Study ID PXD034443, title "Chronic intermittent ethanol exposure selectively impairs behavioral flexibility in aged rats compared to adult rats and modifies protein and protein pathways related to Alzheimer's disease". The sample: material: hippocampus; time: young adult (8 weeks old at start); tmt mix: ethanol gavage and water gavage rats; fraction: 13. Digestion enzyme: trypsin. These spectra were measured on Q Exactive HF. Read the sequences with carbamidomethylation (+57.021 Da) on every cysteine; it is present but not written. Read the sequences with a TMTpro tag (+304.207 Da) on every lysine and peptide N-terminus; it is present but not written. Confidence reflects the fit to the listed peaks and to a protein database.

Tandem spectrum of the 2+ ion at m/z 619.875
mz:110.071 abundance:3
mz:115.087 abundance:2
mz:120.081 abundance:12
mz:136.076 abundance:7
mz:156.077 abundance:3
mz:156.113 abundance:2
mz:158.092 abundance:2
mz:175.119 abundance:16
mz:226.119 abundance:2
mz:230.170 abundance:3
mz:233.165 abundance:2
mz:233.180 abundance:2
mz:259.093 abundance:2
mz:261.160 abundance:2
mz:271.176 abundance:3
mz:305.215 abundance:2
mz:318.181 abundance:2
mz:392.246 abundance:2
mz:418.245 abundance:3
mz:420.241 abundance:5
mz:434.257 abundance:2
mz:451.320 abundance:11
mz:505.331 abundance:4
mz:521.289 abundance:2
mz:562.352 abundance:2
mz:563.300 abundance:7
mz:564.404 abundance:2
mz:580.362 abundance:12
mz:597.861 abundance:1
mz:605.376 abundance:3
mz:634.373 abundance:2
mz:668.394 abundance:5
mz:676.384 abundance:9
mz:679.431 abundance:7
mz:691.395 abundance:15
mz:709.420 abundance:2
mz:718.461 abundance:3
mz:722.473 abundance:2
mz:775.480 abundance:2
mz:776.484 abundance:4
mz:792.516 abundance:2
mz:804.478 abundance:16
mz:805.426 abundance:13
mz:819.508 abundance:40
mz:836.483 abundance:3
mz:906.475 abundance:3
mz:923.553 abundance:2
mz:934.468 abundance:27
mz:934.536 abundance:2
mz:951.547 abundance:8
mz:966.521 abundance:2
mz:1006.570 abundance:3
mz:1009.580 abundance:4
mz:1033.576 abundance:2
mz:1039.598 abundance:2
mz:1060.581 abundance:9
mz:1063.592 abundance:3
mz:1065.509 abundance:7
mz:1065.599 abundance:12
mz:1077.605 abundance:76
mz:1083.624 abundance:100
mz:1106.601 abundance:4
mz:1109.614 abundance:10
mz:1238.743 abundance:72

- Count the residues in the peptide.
  It has 8 residues.

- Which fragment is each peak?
    175.119 y1 +R
  605.376 y5
  718.461 y6 +L
  819.508 y7 +T
  420.241 b1 +D
  521.289 b2 +T
  634.373 b3 +L
  691.395 b4 +G
  804.478 b5 +L
  951.547 b6 +F
  158.092 y1-NH3
  271.176 y2-NH3
  418.245 y3-NH3
  392.246 a1
  776.484 a5
  923.553 a6
  1238.743 p
  318.181 int(GLF)
  120.081 imm(F)
  305.215 tag ion

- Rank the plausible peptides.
    DTLGLFLR [0.99]

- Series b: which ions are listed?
  b1, b2, b3, b4, b5 and b6.

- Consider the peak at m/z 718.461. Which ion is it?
  Ion: y6. m/z: 718.461. Corresponds to the last 6 residues (LGLFLR), charge 1+.

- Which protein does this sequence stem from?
  U5 small nuclear ribonucleoprotein 200 kDa helicase (Snrnp200, F1LNJ2), residues 746 to 753 (other genes whose proteins hold it: 1).

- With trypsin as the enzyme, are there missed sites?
  None present.